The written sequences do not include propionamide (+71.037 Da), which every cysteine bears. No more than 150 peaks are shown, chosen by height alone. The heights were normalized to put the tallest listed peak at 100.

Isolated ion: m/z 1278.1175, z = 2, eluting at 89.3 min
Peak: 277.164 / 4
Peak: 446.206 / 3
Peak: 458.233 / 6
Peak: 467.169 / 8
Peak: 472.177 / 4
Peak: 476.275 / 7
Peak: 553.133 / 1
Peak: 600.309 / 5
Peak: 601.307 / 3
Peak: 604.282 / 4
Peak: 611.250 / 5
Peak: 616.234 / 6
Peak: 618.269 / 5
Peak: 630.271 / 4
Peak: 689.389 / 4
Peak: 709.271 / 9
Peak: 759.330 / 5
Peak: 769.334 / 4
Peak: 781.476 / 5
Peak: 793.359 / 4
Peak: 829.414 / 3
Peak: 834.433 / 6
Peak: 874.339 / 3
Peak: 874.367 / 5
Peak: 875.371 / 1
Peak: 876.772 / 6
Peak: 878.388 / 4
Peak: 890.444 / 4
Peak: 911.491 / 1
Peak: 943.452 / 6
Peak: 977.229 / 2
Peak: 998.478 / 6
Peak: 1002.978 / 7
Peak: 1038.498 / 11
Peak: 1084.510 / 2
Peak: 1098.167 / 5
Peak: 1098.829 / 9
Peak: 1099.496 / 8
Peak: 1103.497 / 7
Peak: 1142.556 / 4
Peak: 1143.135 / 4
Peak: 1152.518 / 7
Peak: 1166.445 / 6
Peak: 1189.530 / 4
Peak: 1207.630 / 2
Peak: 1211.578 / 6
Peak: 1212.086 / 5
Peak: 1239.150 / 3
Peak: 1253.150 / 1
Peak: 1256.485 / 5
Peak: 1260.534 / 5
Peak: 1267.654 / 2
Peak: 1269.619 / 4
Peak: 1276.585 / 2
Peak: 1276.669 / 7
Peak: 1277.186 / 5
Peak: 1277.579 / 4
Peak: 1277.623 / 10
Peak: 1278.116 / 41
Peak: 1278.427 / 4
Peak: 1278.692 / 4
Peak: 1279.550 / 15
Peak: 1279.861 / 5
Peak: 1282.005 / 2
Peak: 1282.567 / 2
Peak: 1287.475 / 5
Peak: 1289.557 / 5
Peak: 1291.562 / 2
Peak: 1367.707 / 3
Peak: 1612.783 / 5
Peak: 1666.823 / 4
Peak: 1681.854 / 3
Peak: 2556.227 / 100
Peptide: TGLCSPEDNSLTPLLDEVAAPEGR - probable
PTMs: only the fixed ones | Elemental formula: C107H175N29O41S | Calculated monoisotopic mass: 2554.2221 Da | Precursor error: -0.6 ppm | Share of listed intensity explained: 25% | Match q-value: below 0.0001 | Protein: Protein FAM171A2 (FAM171A2, A8MVW0) | Location: 739-762 | Species: Homo sapiens | Measured neutral mass: 2554.220 Da | Residues whose order the peaks leave open: T1-L3, S5-E7, N9-L11, P13-L15, D16-V18, P21-R24
What each peak is:
446.206 → b4+
458.233 → y4+
600.309 → y6+
601.307 → y6+ 13C
759.330 → b7+
874.367 → b8+
875.371 → b8+ 13C
890.444 → y17-NH3++
943.452 → y9+
1002.978 → y19-H2O++
1038.498 → y10-H2O+
1142.556 → y21++
1269.619 → parent-NH3++
1278.116 → parent++
1289.557 → b12+
1367.707 → y13+
1612.783 → b15+
1681.854 → y16+

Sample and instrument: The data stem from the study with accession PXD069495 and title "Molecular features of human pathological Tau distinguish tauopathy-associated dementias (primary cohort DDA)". Source species: Homo sapiens. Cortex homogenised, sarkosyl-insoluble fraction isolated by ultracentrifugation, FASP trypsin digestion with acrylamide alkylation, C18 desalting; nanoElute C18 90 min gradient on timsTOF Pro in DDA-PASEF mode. The protease used was trypsin. The instrument was timsTOF Pro.